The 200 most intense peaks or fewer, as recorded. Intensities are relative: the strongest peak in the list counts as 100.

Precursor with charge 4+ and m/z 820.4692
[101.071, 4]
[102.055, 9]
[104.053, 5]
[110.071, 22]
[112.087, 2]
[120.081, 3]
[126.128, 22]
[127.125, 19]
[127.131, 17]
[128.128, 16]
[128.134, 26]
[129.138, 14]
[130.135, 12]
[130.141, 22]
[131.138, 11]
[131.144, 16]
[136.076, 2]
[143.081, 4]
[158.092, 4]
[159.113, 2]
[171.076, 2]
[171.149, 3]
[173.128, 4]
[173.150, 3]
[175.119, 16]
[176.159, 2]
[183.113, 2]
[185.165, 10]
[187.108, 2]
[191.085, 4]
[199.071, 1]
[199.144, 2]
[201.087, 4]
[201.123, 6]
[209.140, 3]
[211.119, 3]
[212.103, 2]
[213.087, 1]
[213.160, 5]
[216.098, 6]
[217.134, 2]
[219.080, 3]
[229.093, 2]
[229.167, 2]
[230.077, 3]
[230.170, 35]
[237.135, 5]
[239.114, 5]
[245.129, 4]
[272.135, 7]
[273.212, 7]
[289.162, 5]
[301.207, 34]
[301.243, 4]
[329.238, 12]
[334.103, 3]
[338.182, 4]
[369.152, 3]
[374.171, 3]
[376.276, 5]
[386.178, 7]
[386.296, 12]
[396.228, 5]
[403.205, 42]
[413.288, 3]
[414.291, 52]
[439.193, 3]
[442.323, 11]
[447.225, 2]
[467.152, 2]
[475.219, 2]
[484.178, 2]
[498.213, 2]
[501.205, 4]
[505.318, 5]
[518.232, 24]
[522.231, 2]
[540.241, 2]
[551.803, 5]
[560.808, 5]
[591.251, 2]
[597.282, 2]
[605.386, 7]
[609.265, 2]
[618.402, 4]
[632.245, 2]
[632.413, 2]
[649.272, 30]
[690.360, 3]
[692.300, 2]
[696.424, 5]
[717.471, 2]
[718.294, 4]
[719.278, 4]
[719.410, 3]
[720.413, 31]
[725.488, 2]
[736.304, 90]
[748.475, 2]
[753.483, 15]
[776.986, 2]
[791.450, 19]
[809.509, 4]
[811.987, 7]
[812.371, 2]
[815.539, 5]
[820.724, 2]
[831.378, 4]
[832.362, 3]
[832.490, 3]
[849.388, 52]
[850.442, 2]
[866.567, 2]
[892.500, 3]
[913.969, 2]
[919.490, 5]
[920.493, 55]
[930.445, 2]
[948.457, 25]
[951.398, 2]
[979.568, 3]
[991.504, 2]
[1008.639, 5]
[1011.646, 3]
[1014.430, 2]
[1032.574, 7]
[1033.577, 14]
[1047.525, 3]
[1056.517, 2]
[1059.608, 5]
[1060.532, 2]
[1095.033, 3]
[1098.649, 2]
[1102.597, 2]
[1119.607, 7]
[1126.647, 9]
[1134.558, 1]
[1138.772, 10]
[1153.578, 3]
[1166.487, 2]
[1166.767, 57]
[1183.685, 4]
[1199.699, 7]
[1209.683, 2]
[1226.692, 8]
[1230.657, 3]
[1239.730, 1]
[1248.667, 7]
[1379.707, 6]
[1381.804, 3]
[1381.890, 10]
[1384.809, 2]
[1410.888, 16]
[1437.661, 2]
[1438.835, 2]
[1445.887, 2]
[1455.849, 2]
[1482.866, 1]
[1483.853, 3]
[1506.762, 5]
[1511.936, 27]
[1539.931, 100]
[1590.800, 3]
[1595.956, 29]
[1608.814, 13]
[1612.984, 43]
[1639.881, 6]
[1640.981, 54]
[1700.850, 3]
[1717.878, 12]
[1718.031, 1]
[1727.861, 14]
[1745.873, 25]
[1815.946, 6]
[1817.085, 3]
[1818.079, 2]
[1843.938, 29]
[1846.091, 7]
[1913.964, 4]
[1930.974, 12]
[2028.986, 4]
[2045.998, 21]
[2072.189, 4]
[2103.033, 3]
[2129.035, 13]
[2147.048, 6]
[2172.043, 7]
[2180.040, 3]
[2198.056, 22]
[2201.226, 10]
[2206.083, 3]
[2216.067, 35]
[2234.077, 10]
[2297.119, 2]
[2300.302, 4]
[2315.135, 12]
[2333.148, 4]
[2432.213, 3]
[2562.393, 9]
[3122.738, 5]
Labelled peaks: immonium Q at 101.071; immonium E at 102.055; immonium F at 120.081; reporter ion at 126.128; reporter ion at 127.125; reporter ion at 127.131; reporter ion at 128.128; reporter ion at 128.134; reporter ion at 129.138; reporter ion at 130.135; reporter ion at 130.141; reporter ion at 131.138; reporter ion at 131.144; intact tag at 230.170; y1 at 376.276; y2 at 505.318; y3 at 618.402; y4 at 717.471; b3 at 815.539; y5 at 832.490; y6 at 979.568; b5 at 1059.608; b9 at 1718.031; b10 at 1846.091; b12 at 2072.189; b13 at 2201.226; b14 at 2300.302; b16 at 2562.393
Ranking: {"[TMT6plex]-K[TMT6plex]LDEDSLTK[TMT6plex]QPEEVFDVLEK[TMT6plex]": "high"}
Modified residues: a TMT 6/10/11-plex tag on the N-terminus, a TMT 6/10/11-plex tag on K1, a TMT 6/10/11-plex tag on K9 and a TMT 6/10/11-plex tag on K20
Theoretical neutral mass: 3277.8469 Da
Error: +0.3 ppm
Bond coverage: 12 of 19
Protein match: Serine/threonine-protein kinase 4 (STK4, Q13043)
Organism: Homo sapiens
Neutral mass: 3277.848 Da

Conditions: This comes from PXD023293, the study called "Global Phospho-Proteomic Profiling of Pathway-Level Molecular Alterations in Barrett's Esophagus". The sample is from Homo sapiens. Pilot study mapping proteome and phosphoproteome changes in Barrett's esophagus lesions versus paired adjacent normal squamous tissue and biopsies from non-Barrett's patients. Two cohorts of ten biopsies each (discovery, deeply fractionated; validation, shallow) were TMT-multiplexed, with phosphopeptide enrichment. Experimental condition: material: esophageal biopsy; multiplexed: Barrett's esophagus, paired adjacent normal and non-Barrett's control biopsies. The protein sample was treated with trypsin for digestion. Which instrument? Q Exactive HF-X. Fragment m/z values are singly charged equivalents where a charge could be assigned, and as recorded otherwise.